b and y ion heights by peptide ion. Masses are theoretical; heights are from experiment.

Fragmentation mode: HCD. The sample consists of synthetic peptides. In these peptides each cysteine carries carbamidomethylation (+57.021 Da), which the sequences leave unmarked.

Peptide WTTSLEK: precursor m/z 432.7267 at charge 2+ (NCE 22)
```
147.113/17.0% (y(1))
276.155/17.0% (y(2))
288.134/27.0% (b(2))
389.239/4.0% (y(3))
476.271/15.0% (y(4))
577.319/100.0% (y(5))
678.367/99.0% (y(6))
```

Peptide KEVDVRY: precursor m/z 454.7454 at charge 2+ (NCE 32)
```
182.081/1.0% (y(1))
258.145/4.0% (b(2))
338.182/4.0% (y(2))
357.213/2.0% (b(3))
364.208/2.0% (b(6)^2)
437.251/100.0% (y(3))
472.240/9.0% (b(4))
552.278/18.0% (y(4))
571.309/1.0% (b(5))
651.346/43.0% (y(5))
780.389/67.0% (y(6))
```

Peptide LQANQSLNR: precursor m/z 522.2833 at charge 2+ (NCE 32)
```
175.119/4.0% (y(1))
242.150/34.0% (b(2))
289.162/5.0% (y(2))
313.187/6.0% (b(3))
402.246/4.0% (y(3))
427.230/1.0% (b(4))
465.741/3.0% (y(8)^2)
489.278/14.0% (y(4))
617.337/9.0% (y(5))
731.379/23.0% (y(6))
802.417/100.0% (y(7))
930.475/5.0% (y(8))
```

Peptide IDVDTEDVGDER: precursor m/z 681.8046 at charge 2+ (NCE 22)
```
175.119/7.0% (y(1))
229.118/89.0% (b(2))
304.162/33.0% (y(2))
328.187/38.0% (b(3))
419.188/8.0% (y(3))
443.214/40.0% (b(4))
460.701/6.0% (y(8)^2)
476.210/74.0% (y(4))
518.215/2.0% (y(9)^2)
544.261/19.0% (b(5))
567.749/63.0% (y(10)^2)
575.278/28.0% (y(5))
625.263/7.0% (y(11)^2)
673.304/88.0% (b(6))
690.305/61.0% (y(6))
788.331/17.0% (b(7))
819.348/50.0% (y(7))
887.399/18.0% (b(8))
920.396/65.0% (y(8))
944.421/2.0% (b(9))
1035.422/100.0% (y(9))
1059.448/7.0% (b(10))
1134.491/54.0% (y(10))
1188.490/2.0% (b(11))
1249.518/27.0% (y(11))
```

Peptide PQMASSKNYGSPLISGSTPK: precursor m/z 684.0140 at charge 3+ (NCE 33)
```
147.113/12.0% (y(1))
226.119/100.0% (b(2))
244.166/70.0% (y(2))
345.213/8.0% (y(3))
357.159/21.0% (b(3))
422.703/3.0% (b(8)^2)
428.196/16.0% (b(4))
450.263/22.0% (y(9)^2)
489.267/16.0% (y(5))
515.228/4.0% (b(5))
576.299/55.0% (y(6))
602.260/13.0% (b(6))
624.788/3.0% (b(12)^2)
681.330/3.0% (b(13)^2)
689.383/52.0% (y(7))
724.891/4.0% (y(14)^2)
730.355/10.0% (b(7))
802.467/21.0% (y(8))
811.923/4.0% (y(16)^2)
847.441/8.0% (y(17)^2)
899.520/73.0% (y(9))
903.938/4.0% (b(18)^2)
912.962/19.0% (y(18)^2)
986.552/15.0% (y(10))
1043.573/43.0% (y(11))
1151.515/10.0% (b(11))
1206.636/22.0% (y(12))
1320.679/16.0% (y(13))
```

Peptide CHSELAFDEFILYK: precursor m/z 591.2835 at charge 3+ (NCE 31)
```
147.113/28.0% (y(1))
298.097/26.0% (b(2))
310.176/44.0% (y(2))
349.650/7.0% (b(6)^2)
385.129/7.0% (b(3))
423.260/38.0% (y(3))
514.171/39.0% (b(4))
536.344/26.0% (y(4))
627.255/59.0% (b(5))
683.413/40.0% (y(5))
698.293/100.0% (b(6))
812.455/31.0% (y(6))
845.361/9.0% (b(7))
927.482/57.0% (y(7))
960.388/9.0% (b(8))
1074.551/19.0% (y(8))
1089.431/9.0% (b(9))
1236.499/3.0% (b(10))
```

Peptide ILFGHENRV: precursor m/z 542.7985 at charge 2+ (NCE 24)
```
118.086/2.0% (y(1))
227.175/31.0% (b(2))
327.670/8.0% (y(5)^2)
356.180/9.0% (y(6)^2)
374.244/4.0% (b(3))
388.230/9.0% (y(3))
429.714/100.0% (y(7)^2)
431.265/2.0% (b(4))
484.259/14.0% (b(8)^2)
486.257/33.0% (y(8)^2)
517.273/12.0% (y(4))
568.324/4.0% (b(5))
654.332/11.0% (y(5))
697.367/6.0% (b(6))
711.353/27.0% (y(6))
858.422/64.0% (y(7))
971.506/4.0% (y(8))
```

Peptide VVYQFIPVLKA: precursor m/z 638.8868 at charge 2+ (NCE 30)
```
199.144/55.0% (b(2))
218.150/30.0% (y(2))
331.234/20.0% (y(3))
362.207/10.0% (b(3))
458.287/8.0% (y(8)^2)
490.266/6.0% (b(4))
527.355/100.0% (y(5))
539.818/12.0% (y(9)^2)
637.334/10.0% (b(5))
640.439/24.0% (y(6))
750.419/7.0% (b(6))
787.508/62.0% (y(7))
915.566/28.0% (y(8))
1078.630/50.0% (y(9))
```